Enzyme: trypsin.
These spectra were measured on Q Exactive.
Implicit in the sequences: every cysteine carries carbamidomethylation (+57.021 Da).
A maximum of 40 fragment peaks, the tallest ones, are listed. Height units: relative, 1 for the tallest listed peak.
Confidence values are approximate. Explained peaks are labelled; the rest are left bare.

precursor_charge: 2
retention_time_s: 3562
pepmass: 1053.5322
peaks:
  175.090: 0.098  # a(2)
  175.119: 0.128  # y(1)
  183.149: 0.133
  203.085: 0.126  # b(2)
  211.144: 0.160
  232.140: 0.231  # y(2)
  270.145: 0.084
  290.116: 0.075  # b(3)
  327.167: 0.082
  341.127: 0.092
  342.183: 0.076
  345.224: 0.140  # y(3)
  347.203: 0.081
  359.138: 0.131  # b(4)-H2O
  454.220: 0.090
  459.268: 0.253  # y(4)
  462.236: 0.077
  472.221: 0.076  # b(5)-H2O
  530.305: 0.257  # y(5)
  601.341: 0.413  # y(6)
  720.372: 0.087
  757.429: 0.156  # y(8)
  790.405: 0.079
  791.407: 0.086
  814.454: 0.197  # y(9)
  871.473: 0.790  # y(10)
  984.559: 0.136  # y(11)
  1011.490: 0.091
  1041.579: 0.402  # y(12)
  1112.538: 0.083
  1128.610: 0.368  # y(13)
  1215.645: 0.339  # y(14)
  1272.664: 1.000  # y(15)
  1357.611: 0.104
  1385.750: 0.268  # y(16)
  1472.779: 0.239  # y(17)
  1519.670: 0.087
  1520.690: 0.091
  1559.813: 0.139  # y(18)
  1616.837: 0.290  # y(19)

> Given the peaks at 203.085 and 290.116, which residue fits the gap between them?
gap=87.031; residue=serine (S); residue mass=87.032

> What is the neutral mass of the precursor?
The expression (m/z − 1.00728) × 2 evaluates to 2105.050 Da.

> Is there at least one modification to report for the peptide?
No, there is none to report.

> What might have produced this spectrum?
AMSSLGSSLGSSGLGGGVAANLGR
Reliability: 99%